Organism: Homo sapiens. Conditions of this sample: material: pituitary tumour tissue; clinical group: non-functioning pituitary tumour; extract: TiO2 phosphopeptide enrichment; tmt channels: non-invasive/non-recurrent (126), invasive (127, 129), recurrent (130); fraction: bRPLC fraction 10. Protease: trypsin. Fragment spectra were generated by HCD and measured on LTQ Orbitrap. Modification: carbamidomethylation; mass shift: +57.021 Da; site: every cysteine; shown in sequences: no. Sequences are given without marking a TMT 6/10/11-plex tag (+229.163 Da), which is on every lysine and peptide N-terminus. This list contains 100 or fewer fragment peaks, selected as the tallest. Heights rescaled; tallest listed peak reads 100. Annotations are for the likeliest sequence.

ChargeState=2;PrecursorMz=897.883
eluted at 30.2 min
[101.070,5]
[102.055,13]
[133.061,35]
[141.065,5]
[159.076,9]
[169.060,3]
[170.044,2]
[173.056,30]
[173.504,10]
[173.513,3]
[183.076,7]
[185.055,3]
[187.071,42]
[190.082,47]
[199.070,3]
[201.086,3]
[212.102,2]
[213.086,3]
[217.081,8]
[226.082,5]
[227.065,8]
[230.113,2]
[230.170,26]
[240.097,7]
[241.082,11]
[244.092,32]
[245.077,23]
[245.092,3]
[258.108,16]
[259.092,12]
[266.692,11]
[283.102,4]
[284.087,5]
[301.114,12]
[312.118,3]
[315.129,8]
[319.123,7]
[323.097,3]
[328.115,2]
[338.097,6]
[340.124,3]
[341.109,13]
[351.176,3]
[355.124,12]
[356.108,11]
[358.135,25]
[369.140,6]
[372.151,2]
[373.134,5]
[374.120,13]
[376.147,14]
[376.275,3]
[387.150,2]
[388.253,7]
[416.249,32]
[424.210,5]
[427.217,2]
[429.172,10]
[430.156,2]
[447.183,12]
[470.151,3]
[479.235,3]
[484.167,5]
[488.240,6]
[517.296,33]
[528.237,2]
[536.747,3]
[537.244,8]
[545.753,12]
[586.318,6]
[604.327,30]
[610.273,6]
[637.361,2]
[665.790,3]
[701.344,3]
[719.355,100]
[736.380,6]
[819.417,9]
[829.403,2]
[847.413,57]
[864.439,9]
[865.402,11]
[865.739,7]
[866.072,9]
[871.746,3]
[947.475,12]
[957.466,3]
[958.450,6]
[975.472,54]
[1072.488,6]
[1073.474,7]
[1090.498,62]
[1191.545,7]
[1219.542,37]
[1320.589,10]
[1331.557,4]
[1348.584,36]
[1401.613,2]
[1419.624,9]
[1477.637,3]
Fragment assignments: 133.061: y1 | 190.082: y2 | 319.123: y3 | 376.147: y4 | 447.183: y5 | 416.249: b1 | 517.296: b2 | 604.327: b3 | 719.355: b4 | 847.413: b5 | 975.472: b6 | 1090.498: b7 | 1219.542: b8 | 1348.584: b9 | 1419.624: b10 | 173.056: y2-NH3 | 301.114: y3-H2O | 358.135: y4-H2O | 429.172: y5-H2O | 430.156: y5-NH3 | 586.318: b3-H2O | 701.344: b4-H2O | 829.403: b5-H2O | 957.466: b6-H2O | 958.450: b6-NH3 | 1072.488: b7-H2O | 1073.474: b7-NH3 | 1331.557: b9-NH3 | 1401.613: b10-H2O | 388.253: a1 | 819.417: a5 | 947.475: a6 | 1191.545: a8 | 1320.589: a9 | 159.076: internal GE-CO | 169.060: internal GE-H2O | 183.076: internal EA-H2O | 187.071: internal GE | 201.086: internal EA | 217.081: internal DE-CO | 227.065: internal DE-H2O | 240.097: internal EAG-H2O | 241.082: internal EE-H2O | 244.092: internal DQ | 245.077: internal DE | 258.108: internal EAG | 259.092: internal EE | 315.129: internal AGEG | 355.124: internal QDE-H2O | 356.108: internal DEE-H2O | 372.151: internal DQQ | 373.134: internal QDE | 374.120: internal DEE | 387.150: internal EEAG | 101.070: imm(Q) | 102.055: imm(E) | 230.170: tag ion
Shortlist:
- WTSDQQDEEAGEGN: 99%
Modified residues: only the fixed ones | Monoisotopic mass: 1793.7543 Da | Explained intensity: 83% | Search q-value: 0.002 | From protein: 14-3-3 protein eta (YWHAH, Q04917) | Position in protein: 233-246 | Precursor neutral mass: 1793.751 Da | Peptide ends: one end was not made by the enzyme | Order taken from the database: none